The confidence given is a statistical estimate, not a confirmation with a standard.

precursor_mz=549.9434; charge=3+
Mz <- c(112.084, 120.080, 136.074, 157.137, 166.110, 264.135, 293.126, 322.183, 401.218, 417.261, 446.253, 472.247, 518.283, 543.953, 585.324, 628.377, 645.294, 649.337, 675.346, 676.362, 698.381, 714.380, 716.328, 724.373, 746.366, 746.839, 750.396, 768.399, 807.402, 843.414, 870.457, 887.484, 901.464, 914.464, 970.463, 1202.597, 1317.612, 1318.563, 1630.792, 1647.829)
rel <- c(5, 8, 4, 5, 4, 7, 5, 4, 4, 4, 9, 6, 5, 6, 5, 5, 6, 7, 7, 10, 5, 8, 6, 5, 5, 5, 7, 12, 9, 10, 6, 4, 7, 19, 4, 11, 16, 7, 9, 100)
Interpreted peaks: y2²⁺ +RR at 166.110; y3 +D at 446.253; y12²⁺ at 746.366; b3 +RLF at 417.261; b6 +YST at 768.399; b10 at 1202.597; b11 +D at 1317.612; y5-NH3 at 645.294; y6-NH3 at 716.328; b5-H2O at 649.337; b6-H2O at 750.396; precursor-H2O³⁺ at 543.953; precursor at 1647.829; imm(R-NH3) at 112.084; imm(F) at 120.080; imm(Y) at 136.074
Likeliest peptide: RLFYSTFATDDRR
Confidence: 90%
Mods: none; Chemical formula: C73H110N22O22; Monoisotopic mass: 1646.8165 Da; Mass error: -4.9 ppm; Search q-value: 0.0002

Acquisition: The digestion used trypsin.